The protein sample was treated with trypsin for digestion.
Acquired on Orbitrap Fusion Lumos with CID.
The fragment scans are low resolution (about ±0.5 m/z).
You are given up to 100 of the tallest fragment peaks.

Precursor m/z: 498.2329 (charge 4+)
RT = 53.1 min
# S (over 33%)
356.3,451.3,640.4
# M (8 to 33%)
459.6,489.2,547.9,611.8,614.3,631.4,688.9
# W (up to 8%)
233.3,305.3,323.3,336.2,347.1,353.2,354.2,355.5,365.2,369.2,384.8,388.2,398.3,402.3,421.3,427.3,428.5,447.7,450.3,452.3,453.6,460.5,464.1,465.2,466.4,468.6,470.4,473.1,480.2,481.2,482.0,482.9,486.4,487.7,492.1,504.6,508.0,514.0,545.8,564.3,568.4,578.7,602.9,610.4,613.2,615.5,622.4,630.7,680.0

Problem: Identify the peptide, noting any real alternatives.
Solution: THSTHPDDEDSGPYK[TMTpro] 0.99

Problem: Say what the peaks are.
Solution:
* 356.3 = y3(2+)
* 451.3 = y1
* 452.3 = y1 iso1
* 459.6 = b13(3+)
* 568.4 = b10(2+)
* 611.8 = b11(2+)
* 614.3 = y2
* 615.5 = y2 iso1
* 631.4 = b12-H2O(2+)
* 640.4 = b12(2+)
* 688.9 = b13(2+)

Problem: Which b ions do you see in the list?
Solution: b10, b11, b12 and b13.

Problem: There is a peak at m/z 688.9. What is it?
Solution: You are looking at b13(2+) at m/z 688.9, which corresponds to the first 13 residues (THSTHPDDEDSGP), charge 2+.